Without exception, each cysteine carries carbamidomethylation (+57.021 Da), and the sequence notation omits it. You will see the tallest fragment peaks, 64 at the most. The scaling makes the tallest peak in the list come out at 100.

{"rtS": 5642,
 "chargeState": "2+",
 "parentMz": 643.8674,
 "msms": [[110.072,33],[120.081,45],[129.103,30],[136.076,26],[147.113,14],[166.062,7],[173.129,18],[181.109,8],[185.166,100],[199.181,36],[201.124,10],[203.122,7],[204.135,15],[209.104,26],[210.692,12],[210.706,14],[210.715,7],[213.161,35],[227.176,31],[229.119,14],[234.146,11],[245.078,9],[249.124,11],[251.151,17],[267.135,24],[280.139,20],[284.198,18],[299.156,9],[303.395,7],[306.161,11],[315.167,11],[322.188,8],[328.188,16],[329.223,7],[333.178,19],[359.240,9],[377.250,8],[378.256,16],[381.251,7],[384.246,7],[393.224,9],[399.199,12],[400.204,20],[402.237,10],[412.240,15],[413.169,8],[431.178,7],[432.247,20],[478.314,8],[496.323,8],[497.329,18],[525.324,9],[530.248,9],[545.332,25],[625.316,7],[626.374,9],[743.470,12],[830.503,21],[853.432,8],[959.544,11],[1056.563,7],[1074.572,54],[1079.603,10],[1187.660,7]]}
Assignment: VLDESVVLVEGK, probability 0.99
PTMs: none | Chemical formula: C57H99N13O20 | Calculated monoisotopic mass: 1285.7129 Da | Share of listed intensity explained: 39% | Backbone bonds with an ion: 10 of 11 | Protein: Heat shock protein 22 (Hsp22, P02515) | Taxon: Drosophila melanogaster | Residues whose order the peaks leave open: none
Fragment ions:
- 185.166: a2+
- 1074.572: y10+
- 213.161: b2+
- 129.103: y1-H2O+
- 545.332: y5+
- 830.503: y8+
- 432.247: y4+
- 333.178: y3+
- 328.188: b3+
- 204.135: y2+
- 147.113: y1+
- 743.470: y7+
- 959.544: y9+
- 315.167: y3-H2O+
- 1187.660: y11+
- 1056.563: y10-H2O+
- 625.316: b6-H2O+
- 431.178: int DESV

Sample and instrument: Taxonomy: Drosophila melanogaster. The proteins had been digested by trypsin. Fragmentation by HCD.